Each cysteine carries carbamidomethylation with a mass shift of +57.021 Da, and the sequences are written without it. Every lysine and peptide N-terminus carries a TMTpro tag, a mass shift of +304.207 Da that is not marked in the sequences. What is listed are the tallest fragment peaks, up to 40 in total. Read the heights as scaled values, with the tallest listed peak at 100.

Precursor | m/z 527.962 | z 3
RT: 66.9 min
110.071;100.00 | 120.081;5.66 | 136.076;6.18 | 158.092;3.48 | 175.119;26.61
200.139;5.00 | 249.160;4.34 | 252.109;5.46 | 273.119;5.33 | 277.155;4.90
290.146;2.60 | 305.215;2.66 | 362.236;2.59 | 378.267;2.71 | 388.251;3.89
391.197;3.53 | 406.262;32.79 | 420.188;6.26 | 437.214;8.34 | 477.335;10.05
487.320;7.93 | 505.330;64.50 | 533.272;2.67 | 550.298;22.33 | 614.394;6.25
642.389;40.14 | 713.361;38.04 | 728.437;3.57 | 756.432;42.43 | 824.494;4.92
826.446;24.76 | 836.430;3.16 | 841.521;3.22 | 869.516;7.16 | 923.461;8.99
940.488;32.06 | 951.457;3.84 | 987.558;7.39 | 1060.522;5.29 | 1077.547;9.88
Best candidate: TVHNLYLFDR, firm
Elemental formula: C67[13C]7H113N17[15N]2O19
Theoretical neutral mass: 1580.8636 Da
Bond coverage: 9 of 9
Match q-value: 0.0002
Organism: Rattus norvegicus
Precursor neutral mass: 1580.864 Da
Fragment annotation:
110.071;100.00 immonium H | 120.081;5.66 immonium F | 136.076;6.18 immonium Y | 158.092;3.48 y1-NH3 | 175.119;26.61 y1
200.139;5.00 ? | 249.160;4.34 internal LY-CO | 252.109;5.46 internal HN | 273.119;5.33 y2-NH3 | 277.155;4.90 internal LY
290.146;2.60 y2 | 305.215;2.66 tag ion | 362.236;2.59 ? | 378.267;2.71 a1 | 388.251;3.89 ?
391.197;3.53 internal NLY | 406.262;32.79 b1 | 420.188;6.26 y3-NH3 | 437.214;8.34 y3 | 477.335;10.05 a2
487.320;7.93 b2-H2O | 505.330;64.50 b2 | 533.272;2.67 y4-NH3 | 550.298;22.33 y4 | 614.394;6.25 a3
642.389;40.14 b3 | 713.361;38.04 y5 | 728.437;3.57 a4 | 756.432;42.43 b4 | 824.494;4.92 ?
826.446;24.76 y6 | 836.430;3.16 ? | 841.521;3.22 a5 | 869.516;7.16 b5 | 923.461;8.99 y7-NH3
940.488;32.06 y7 | 951.457;3.84 ? | 987.558;7.39 ? | 1060.522;5.29 y8-NH3 | 1077.547;9.88 y8

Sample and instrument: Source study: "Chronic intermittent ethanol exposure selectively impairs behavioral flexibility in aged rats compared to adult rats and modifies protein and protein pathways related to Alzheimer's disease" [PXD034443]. Sample organism: Rattus norvegicus. The sample: material: hippocampus; time: young adult (8 weeks old at start); tmt mix: ethanol gavage and water gavage rats; fraction: 8. The proteins had been digested by trypsin. The instrument in this experiment was Q Exactive HF.